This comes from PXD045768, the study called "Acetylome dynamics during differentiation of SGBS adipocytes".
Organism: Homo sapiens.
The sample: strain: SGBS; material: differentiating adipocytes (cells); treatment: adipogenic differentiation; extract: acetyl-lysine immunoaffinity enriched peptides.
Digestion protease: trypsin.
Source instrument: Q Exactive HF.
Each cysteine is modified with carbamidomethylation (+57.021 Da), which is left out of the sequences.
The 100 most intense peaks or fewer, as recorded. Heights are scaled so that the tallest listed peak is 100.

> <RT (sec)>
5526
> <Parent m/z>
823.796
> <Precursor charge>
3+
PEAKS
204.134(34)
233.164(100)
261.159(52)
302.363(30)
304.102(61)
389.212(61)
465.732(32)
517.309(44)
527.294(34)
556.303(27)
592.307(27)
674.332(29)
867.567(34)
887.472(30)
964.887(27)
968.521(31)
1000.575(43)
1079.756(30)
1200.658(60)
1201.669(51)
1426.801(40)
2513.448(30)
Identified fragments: 204.134 is y2 +GK; 389.212 is y4 +GQ; 517.309 is y5 +K; 1000.575 is y9; 1200.658 is y11 +AE; 1426.801 is y13 +LL; 261.159 is b2 +FL; 465.732 is b7^2; 556.303 is y10-H2O^2; 592.307 is y11-NH3^2; 968.521 is b16-NH3^2; 233.164 is a2; 1201.669 is y11 M+1
Best match: FLEQQNK(ac)ILLAELEQLKGQGK
Confidence: 90%
Runners-up: -
Modified residues: acetylation on K7 | Elemental formula: C111H185N29O34 | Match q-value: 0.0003 | Neutral mass: 2468.366 Da | Order taken from the database: F1-L2, E3-K7, A11-E12, L13-L16, G18-Q19, G20-K21